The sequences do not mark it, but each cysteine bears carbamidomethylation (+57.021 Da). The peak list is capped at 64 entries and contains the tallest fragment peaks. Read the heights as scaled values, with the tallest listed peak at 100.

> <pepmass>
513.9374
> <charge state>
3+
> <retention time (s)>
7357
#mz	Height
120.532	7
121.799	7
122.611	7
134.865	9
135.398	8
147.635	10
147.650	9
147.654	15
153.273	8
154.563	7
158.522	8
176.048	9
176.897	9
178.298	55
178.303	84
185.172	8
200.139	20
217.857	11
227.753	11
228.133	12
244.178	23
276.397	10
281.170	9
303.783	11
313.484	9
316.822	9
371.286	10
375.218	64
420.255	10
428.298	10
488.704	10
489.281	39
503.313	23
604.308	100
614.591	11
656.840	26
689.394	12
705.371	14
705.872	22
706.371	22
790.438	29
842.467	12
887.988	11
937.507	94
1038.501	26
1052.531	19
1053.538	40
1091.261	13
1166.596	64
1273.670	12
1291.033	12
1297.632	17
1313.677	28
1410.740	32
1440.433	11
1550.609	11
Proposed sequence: NLPFDFTWKMLK
Posterior probability: 0.99
Modified residues: none | Chemical formula: C75H110N16O17S | Monoisotopic mass: 1538.7956 Da | Share of listed intensity explained: 54% | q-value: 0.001 | Protein: Heterogeneous nuclear ribonucleoprotein M (HNRNPM, P52272) | Species: Homo sapiens | Measured neutral mass: 1538.790 Da
Peak assignments: 244.178 -> z2, 375.218 -> z3, 489.281 -> c4, 503.313 -> z4, 604.308 -> c5, 689.394 -> z5, 705.371 -> z11 2+, 705.872 -> z11 2+ M+1, 706.371 -> z11 2+ M+2, 790.438 -> z6, 937.507 -> z7, 1038.501 -> c8, 1052.531 -> z8, 1053.538 -> z8+H, 1166.596 -> c9, 1297.632 -> c10, 1410.740 -> z11+H

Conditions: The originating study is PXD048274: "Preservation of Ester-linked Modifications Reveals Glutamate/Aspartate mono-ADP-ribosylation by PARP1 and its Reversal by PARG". In terms of species, the sample is from Homo sapiens. Sample details: strain: U2OS; material: cells; genotype: HPF1 knockout; treatment: hydrogen peroxide; dose: 2 mM; time: 10 min; extract: nuclear soluble fraction, mono-ADP-ribose peptide enrichment. Cleaved with trypsin. Spectra were acquired by ETD fragmentation; the instrument was Orbitrap Fusion Lumos.